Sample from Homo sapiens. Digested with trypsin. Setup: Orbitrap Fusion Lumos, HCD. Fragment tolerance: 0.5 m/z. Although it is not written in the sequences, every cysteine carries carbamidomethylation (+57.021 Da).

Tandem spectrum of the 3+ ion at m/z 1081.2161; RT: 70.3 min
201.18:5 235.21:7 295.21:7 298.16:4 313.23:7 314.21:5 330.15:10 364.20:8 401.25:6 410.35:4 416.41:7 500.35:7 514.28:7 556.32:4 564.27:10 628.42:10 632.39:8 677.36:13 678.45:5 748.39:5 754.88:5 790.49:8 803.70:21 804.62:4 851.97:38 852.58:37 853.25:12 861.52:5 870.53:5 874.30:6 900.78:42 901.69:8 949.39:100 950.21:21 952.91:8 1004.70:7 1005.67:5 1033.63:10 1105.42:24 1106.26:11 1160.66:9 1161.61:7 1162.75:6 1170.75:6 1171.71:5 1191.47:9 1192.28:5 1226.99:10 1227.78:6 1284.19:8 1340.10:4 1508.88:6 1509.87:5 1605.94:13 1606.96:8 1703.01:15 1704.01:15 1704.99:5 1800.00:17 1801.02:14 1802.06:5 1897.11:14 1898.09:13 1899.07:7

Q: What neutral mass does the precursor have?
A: The m/z less the proton mass (1.00728), all multiplied by 3, is 3240.626 Da.

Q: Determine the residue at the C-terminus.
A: Arginine (R).

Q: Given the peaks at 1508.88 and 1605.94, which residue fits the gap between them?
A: The spacing comes out at 97.06. That corresponds to proline (P), residue mass 97.05.

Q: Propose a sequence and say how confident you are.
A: YAEEALLAGDPSQPPPPPLQHYLEQPVER
ID confidence: very strong, 99%

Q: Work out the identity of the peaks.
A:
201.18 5 n/a
235.21 7 b2
295.21 7 n/a
298.16 4 n/a
313.23 7 n/a
314.21 5 n/a
330.15 10 n/a
364.20 8 b3
401.25 6 n/a
410.35 4 n/a
416.41 7 n/a
500.35 7 y4
514.28 7 n/a
556.32 4 n/a
564.27 10 b5
628.42 10 y5
632.39 8 n/a
677.36 13 b6
678.45 5 b6 isotope
748.39 5 n/a
754.88 5 n/a
790.49 8 b7
803.70 21 y13 2+
804.62 4 n/a
851.97 38 y14 2+
852.58 37 n/a
853.25 12 n/a
861.52 5 b8
870.53 5 y7
874.30 6 n/a
900.78 42 y15 2+
901.69 8 n/a
949.39 100 y16 2+
950.21 21 n/a
952.91 8 n/a
1004.70 7 n/a
1005.67 5 n/a
1033.63 10 y8
1105.42 24 y19 2+ or b21 2+
1106.26 11 n/a
1160.66 9 n/a
1161.61 7 n/a
1162.75 6 n/a
1170.75 6 y9
1171.71 5 y9 isotope
1191.47 9 y21 2+
1192.28 5 n/a
1226.99 10 y22 2+
1227.78 6 n/a
1284.19 8 n/a
1340.10 4 n/a
1508.88 6 y12
1509.87 5 y12 isotope
1605.94 13 y13
1606.96 8 y13 isotope
1703.01 15 y14
1704.01 15 y14 isotope
1704.99 5 n/a
1800.00 17 y15
1801.02 14 y15 isotope
1802.06 5 n/a
1897.11 14 y16
1898.09 13 y16 isotope
1899.07 7 n/a